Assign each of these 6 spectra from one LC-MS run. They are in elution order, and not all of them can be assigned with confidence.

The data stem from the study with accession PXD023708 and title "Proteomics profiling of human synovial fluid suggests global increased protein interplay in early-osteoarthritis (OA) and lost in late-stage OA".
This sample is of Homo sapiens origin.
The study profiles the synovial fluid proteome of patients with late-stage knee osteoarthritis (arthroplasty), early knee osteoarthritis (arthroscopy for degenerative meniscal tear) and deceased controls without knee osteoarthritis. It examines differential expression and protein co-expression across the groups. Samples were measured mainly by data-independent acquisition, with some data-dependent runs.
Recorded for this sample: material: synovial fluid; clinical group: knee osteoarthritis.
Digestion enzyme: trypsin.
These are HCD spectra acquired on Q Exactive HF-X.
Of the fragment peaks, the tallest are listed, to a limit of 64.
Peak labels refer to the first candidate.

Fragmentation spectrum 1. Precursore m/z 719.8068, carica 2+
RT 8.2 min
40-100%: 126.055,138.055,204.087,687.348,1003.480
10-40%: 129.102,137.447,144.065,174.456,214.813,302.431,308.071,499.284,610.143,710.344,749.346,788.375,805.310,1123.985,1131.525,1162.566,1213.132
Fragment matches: {"788.375": "y6", "1003.480": "y8", "1131.525": "y9", "308.071": "b2"}
ID: M(ox)C(cam)QSQNEELQR - 75%; alternatively none of these - 25%
Neutral mass: 1437.599 Da

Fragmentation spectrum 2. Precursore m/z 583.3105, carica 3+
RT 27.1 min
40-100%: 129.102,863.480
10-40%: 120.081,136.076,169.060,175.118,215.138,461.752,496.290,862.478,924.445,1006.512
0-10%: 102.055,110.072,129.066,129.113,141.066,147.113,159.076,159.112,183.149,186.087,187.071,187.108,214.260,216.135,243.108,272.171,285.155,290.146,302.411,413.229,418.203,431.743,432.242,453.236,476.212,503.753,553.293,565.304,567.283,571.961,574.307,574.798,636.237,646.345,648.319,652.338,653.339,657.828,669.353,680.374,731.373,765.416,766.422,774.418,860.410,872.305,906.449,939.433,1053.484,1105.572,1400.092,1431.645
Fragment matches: {"147.113": "y1", "774.418": "y6", "453.236": "y7²⁺", "1006.512": "y8", "1105.572": "y9", "553.293": "y9²⁺", "646.345": "y11²⁺", "186.087": "b2", "243.108": "b3", "129.102": "y1-H2O", "169.060": "b2-NH3", "110.072": "imm. H", "136.076": "imm. Y"}
ID: GQGTLSVVTMYHAK(cam)AK - 20%; alternatively GQGTLSVVTMYH(cam)AKAK - 15%; alternatively none of these - 65%
The site of the modification is ambiguous.
Neutral mass: 1746.910 Da

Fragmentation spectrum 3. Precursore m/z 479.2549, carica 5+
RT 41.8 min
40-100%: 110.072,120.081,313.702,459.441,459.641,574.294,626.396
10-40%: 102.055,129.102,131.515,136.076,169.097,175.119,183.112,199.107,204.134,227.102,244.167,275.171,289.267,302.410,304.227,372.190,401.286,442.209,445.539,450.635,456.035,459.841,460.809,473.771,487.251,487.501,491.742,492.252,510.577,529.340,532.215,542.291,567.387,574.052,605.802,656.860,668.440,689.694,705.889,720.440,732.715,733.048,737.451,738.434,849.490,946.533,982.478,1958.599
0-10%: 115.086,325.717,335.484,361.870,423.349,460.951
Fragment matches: {"204.134": "y2", "275.171": "y3", "720.440": "y6", "849.490": "y7", "946.533": "y8", "473.771": "y8²⁺", "361.870": "y9³⁺", "705.889": "y12²⁺", "689.694": "y18³⁺", "732.715": "y19³⁺", "459.441": "y20⁵⁺", "982.478": "b9", "491.742": "b9²⁺", "129.102": "y1-H2O", "102.055": "imm. E", "110.072": "imm. H", "120.081": "imm. F", "459.641": "y20⁵⁺ iso1", "459.841": "y20⁵⁺ iso2", "733.048": "y19³⁺ iso1"}
ID: VPEARPNSMVVEHPEFLK(cam)AGK - 40%; alternatively none of these - 60%
Neutral mass: 2391.238 Da

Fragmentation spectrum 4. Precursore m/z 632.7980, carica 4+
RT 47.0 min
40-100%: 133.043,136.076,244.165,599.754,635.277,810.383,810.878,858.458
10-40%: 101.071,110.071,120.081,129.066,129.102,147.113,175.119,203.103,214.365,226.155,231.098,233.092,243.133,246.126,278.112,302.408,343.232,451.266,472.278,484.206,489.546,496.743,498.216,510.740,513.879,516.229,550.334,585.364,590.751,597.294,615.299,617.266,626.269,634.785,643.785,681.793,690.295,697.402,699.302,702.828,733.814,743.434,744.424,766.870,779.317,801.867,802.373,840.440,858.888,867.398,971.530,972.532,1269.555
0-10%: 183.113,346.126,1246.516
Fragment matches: {"147.113": "y1", "244.165": "y2", "343.232": "y3", "472.278": "y4", "585.364": "y5", "743.434": "y7", "858.458": "y8", "971.530": "y9", "599.754": "b9²⁺", "1269.555": "b10", "635.277": "b10²⁺", "699.302": "b11²⁺", "779.317": "b12²⁺", "129.102": "y1-H2O", "226.155": "y2-H2O", "840.440": "y8-H2O", "590.751": "b9-H2O²⁺", "626.269": "b10-H2O²⁺", "690.295": "b11-H2O²⁺", "203.103": "int. TE-CO", "231.098": "int. TE", "243.133": "int. IE", "346.126": "int. TED", "101.071": "imm. Q", "133.043": "imm. C(cam)", "136.076": "imm. Y", "972.532": "y9 iso1"}
ID: EK(cam)KC(cam)SYTEDAQC(cam)IDGTIEVPK - 30%; alternatively EKK(cam)C(cam)SYTEDAQC(cam)IDGTIEVPK - 25%; alternatively EKKC(cam)SYTE(cam)DAQC(cam)IDGTIEVPK - 5%; alternatively none of these - 40%
The site of the modification is ambiguous.
Neutral mass: 2527.163 Da

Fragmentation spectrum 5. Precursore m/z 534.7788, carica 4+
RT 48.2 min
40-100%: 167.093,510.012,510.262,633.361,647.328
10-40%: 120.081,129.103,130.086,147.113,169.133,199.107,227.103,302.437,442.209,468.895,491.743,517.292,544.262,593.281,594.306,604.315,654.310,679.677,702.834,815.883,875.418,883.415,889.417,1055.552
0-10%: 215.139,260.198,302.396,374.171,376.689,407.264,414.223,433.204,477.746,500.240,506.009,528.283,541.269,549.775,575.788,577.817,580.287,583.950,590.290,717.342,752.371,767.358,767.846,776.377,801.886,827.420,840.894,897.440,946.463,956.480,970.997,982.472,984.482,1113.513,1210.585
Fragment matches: {"147.113": "y1", "260.198": "y2", "407.264": "y3", "633.361": "y5", "414.223": "y6²⁺", "956.480": "y7", "1055.552": "y8", "528.283": "y8²⁺", "577.817": "y9²⁺", "604.315": "y15³⁺", "647.328": "y16³⁺", "679.677": "y17³⁺", "510.012": "y17⁴⁺", "982.472": "b9", "491.743": "b9²⁺", "541.269": "b10²⁺", "752.371": "b13²⁺", "129.103": "y1-H2O", "130.086": "y1-NH3", "897.440": "y15-NH3²⁺", "169.133": "a2", "374.171": "int. PEF", "120.081": "imm. F", "510.262": "y17⁴⁺ iso1"}
ID: VPEARPNSMVVEH(cam)PEFLK - 75%; alternatively none of these - 25%
Neutral mass: 2135.086 Da

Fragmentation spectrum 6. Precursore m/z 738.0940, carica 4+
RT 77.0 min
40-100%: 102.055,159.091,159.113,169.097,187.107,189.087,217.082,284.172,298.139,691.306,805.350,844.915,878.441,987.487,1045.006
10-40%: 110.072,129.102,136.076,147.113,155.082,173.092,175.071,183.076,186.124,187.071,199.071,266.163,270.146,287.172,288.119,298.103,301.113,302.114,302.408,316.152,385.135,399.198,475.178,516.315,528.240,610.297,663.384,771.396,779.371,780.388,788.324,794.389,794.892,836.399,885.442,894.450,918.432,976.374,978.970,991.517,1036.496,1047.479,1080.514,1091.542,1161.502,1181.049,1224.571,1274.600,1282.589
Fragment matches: {"147.113": "y1", "284.172": "y2", "399.198": "y3", "528.240": "y4", "691.306": "y5", "805.350": "y6", "918.432": "y7", "1047.479": "y8", "1161.502": "y9", "1274.600": "y10", "794.389": "y12²⁺", "844.915": "y13²⁺", "894.450": "y14²⁺", "987.487": "y15²⁺", "1045.006": "y16²⁺", "1080.514": "y17²⁺", "1181.049": "y19²⁺", "1224.571": "y20²⁺", "187.107": "b2", "316.152": "b3", "976.374": "b10", "129.102": "y1-H2O", "266.163": "y2-H2O", "788.324": "y6-NH3", "836.399": "y13-NH3²⁺", "885.442": "y14-H2O²⁺", "978.970": "y15-NH3²⁺", "1036.496": "y16-NH3²⁺", "169.097": "b2-H2O", "298.139": "b3-H2O", "159.113": "a2", "175.071": "int. SS", "187.071": "int. AD", "189.087": "int. SE-CO", "199.071": "int. SE-H2O", "217.082": "int. SE", "287.172": "int. TK(cam)", "288.119": "int. SEA", "301.113": "int. NAD", "302.114": "int. DW", "102.055": "imm. E", "110.072": "imm. H", "136.076": "imm. Y", "159.091": "imm. W", "794.892": "y12²⁺ iso1"}
ID: VSEADSSNADWVTK(cam)QLNEINYEDHK - 70%; alternatively none of these - 30%
Neutral mass: 2948.347 Da